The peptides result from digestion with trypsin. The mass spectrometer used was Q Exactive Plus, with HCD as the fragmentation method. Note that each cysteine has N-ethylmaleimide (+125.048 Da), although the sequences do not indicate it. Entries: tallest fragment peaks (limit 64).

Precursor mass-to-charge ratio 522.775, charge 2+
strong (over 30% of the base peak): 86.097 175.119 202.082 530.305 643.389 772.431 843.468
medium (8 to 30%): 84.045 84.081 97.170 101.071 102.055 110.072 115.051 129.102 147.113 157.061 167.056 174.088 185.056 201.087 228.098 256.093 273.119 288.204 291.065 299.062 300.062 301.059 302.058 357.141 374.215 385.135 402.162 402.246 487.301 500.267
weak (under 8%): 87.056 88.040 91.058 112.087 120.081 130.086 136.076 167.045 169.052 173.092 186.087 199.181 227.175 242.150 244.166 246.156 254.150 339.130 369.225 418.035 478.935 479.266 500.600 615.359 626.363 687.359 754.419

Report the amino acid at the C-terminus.
Arginine, i.e. R.

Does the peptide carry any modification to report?
Nope.

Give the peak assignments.
* 175.119 = y1
* 288.204 = y2
* 402.246 = y3
* 530.305 = y4
* 643.389 = y5
* 772.431 = y6
* 843.468 = y7
* 202.082 = b2
* 273.119 = b3
* 402.162 = b4
* 626.363 = y5-NH3
* 754.419 = y6-H2O
* 185.056 = b2-NH3
* 256.093 = b3-NH3
* 385.135 = b4-NH3
* 174.088 = a2
* 173.092 = internal-AE-CO
* 186.087 = internal-NA
* 201.087 = internal-AE
* 242.150 = internal-LQ
* 84.045 = imm. E-H2O
* 86.097 = imm. L/I
* 87.056 = imm. N
* 101.071 = imm. Q
* 102.055 = imm. E
* 112.087 = imm. R-NH3

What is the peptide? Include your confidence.
SNAELQNIR
Certainty: 99%

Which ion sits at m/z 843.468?
m/z 843.468 = y7; the last 7 residues (AELQNIR), charge 1+.

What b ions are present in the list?
b2, b3 and b4.

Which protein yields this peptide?
Nucleoprotein TPR (Mgtor, A1Z8P9), residues 200 to 208; it is shared, with other genes numbering 1.